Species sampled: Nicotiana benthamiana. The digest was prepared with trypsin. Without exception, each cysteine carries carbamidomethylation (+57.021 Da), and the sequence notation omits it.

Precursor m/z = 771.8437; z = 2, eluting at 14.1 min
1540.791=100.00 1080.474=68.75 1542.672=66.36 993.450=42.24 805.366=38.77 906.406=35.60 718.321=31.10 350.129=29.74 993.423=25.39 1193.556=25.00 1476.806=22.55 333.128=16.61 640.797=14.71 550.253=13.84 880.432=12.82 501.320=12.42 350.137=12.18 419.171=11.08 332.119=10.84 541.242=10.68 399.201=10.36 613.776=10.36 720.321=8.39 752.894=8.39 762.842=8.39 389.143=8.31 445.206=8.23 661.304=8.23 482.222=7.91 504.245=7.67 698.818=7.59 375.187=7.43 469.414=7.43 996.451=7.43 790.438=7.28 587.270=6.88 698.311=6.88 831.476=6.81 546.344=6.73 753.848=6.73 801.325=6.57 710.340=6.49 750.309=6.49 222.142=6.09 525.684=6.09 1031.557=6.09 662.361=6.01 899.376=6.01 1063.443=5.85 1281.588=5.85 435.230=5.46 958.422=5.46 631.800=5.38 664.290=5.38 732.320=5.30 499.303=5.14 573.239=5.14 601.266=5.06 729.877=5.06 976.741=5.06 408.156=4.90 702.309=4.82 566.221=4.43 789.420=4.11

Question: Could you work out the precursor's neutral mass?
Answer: 1541.673 Da, obtained as 2 × (m/z − 1.00728).

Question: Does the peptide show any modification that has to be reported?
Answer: No, none to report.

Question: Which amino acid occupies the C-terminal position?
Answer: Arginine, written R.

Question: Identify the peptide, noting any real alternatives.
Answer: FDSISSTSGFDHSR 99%

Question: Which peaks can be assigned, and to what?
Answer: {"1080.474": "y10+", "993.450": "y9+", "805.366": "y7+", "906.406": "y8+", "718.321": "y6+", "1193.556": "y11+", "640.797": "y12++", "550.253": "b5+", "350.137": "b3+", "332.119": "b3-H2O+", "720.321": "b7-H2O+", "762.842": "precursor-H2O++", "445.206": "b4-H2O+", "661.304": "y5+", "698.818": "y13++ isotope", "375.187": "SISS internal", "698.311": "y13++", "1063.443": "y10-NH3+", "631.800": "y12-H2O++"}

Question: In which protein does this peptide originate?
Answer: Epidermal growth factor receptor substrate 15-like 1 (LOC104247590, A0A1U7YCY5, Nicotiana sylvestris), residues 939 to 952 (other genes whose proteins hold it: 2).